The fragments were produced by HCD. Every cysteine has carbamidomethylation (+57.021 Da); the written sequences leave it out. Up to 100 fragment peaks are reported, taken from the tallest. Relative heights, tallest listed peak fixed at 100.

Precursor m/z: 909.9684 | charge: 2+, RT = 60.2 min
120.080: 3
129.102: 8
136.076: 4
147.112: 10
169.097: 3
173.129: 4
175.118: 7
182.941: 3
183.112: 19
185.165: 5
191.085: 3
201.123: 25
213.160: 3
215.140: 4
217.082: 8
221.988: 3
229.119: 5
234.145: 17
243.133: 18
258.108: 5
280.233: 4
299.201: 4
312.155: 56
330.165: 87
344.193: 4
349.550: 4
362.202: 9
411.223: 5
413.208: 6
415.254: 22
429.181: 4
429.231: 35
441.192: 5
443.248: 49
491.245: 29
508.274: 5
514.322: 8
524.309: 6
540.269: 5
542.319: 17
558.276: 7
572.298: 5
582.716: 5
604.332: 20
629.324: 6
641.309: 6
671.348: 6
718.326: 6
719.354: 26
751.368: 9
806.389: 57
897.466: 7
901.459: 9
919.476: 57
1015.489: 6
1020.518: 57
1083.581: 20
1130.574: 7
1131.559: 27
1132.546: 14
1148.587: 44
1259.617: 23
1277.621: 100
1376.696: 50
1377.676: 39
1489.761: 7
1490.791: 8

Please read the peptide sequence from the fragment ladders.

The precursor ion at m/z 909.9684 carries charge 2+, so its neutral mass is 1817.922 Da.

Beginning at water plus a proton (19.018), read the y ions from the C-terminus:
y1 147.112: +128.094 = K
y2 234.145: +87.033 = S
y3 362.202: +128.057 = Q
y4 491.245: +129.043 = E
y5 604.332: +113.087 = L/I
y6 719.354: +115.022 = D
y7 806.389: +87.035 = S
y8 919.476: +113.087 = L/I
y9 1020.518: +101.042 = T
y10 1148.587: +128.069 = Q
y11 1277.621: +129.034 = E
y12 1376.696: +99.075 = V
y13 1489.761: +113.065 = L/I
End of the y ladder to MH+: 329.17 = an unassigned stretch

Reading the b ions from the N-terminus, with a proton (1.007) as the start:
b2 201.123: +200.116 = a gap that could be L/I + S, or T + V
b3 330.165: +129.042 = E
b4 443.248: +113.083 = L/I
b5 542.319: +99.071 = V

So far the sequence reads [200.116 Da]ELVEQTLSDLEQSK, with masses in place of the unread parts. Each L may be isoleucine.

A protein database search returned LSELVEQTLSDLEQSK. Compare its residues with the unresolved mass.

200.116: LS, 200.116 by calculation
Total: 1817.926 Da calculated, 1817.922 Da from the precursor.

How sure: 99%
Identified fragments: y1-H2O 129.102, y1 147.112, a2 173.129, b2-H2O 183.112, int(LV-CO) 185.165, b2 201.123, int(LV) 213.160, int(TL) 215.140, int(SE) 217.082, int(VE) 229.119, y2 234.145, int(EL) 243.133, int(EQ) 258.108, b3-H2O 312.155, b3 330.165, y3-H2O 344.193, y3 362.202, a4 415.254, int(SELV) 429.231, b4 443.248, y4 491.245, a5 514.322, b5-H2O 524.309, b5 542.319, y5 604.332, y6 719.354, y7 806.389, parent-NH3^2 901.459, y8 919.476, y9 1020.518, y10-H2O 1130.574, y10-NH3 1131.559, y10 1148.587, y11-H2O 1259.617, y11 1277.621, y12 1376.696, y13 1489.761